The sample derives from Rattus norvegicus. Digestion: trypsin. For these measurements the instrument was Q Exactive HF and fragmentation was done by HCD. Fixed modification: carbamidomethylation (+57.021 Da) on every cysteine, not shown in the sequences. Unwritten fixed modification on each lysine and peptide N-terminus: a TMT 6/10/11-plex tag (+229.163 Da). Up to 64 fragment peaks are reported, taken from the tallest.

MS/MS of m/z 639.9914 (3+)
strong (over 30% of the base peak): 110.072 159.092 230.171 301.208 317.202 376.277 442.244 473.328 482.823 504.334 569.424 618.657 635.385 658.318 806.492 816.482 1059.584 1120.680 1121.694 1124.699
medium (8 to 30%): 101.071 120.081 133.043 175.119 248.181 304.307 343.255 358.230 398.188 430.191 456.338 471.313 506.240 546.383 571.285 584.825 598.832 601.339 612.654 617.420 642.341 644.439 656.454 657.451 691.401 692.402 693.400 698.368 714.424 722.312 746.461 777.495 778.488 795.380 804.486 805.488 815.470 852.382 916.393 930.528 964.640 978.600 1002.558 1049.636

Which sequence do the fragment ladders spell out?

In neutral form, the 3+ precursor at m/z 639.9914 has a mass of 1916.952 Da.

y ions read from the C-terminal end; the starting point is water plus a proton (19.018):
y1 175.119: +156.101 = R
y? 506.240: +331.121 = a stretch that the mass alone does not identify
y? 722.312: +216.072 = tentatively D + T, or E + S, order unknown
y? 916.393: +194.081 = tentatively G + H, order unknown
Final y -> MH+: 1001.57 = a stretch that the mass alone does not identify

b ions: N-terminus first, starting mass one proton (1.007):
b1 343.255: +342.248 = L/I with the terminal +229.16
b2 456.338: +113.083 = L/I
b3 569.424: +113.086 = L/I
b4 656.454: +87.030 = S
b5 816.482: +160.028 = C(+57.02)
b6 1002.558: +186.076 = W
b7 1059.584: +57.026 = G

Joining the ladders at b 1059.584 and y 722.312: 137.07 = H

Sequence with mass gaps: LLLSCWGH[216.072 Da][331.121 Da]R. I and L are not distinguished.

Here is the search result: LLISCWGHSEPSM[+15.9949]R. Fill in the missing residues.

- SE: calculated 216.075, observed 216.072
- PSM[+15.9949]: calculated 331.120, observed 331.121
The peptide's calculated mass is 1916.944 Da.

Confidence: confident
Fragment matches: 110.07 (imm(H)), 133.04 (imm(C(cam))), 159.09 (imm(W)), 175.12 (y1), 230.17 (tag ion), 343.26 (b1), 398.19 (y7-CH4SO++), 430.19 (y7++), 442.24 (y4-CH4SO), 456.34 (b2), 506.24 (y4), 569.42 (b3), 571.29 (y5-CH4SO), 598.83 (b8++), 618.66 (parent-CH4SO+++), 642.34 (b9++), 656.45 (b4), 658.32 (y6-CH4SO), 722.31 (y6), 816.48 (b5), 916.39 (y8), 1002.56 (b6), 1059.58 (b7)
Apparently also in the isolation window: AGLYGLPK, 2+, precursor 638.91. Ions: 358.23 (b2), 376.28 (y1), 471.31 (b3), 473.33 (y2), 691.40 (b5), 804.49 (b6), 806.49 (y5)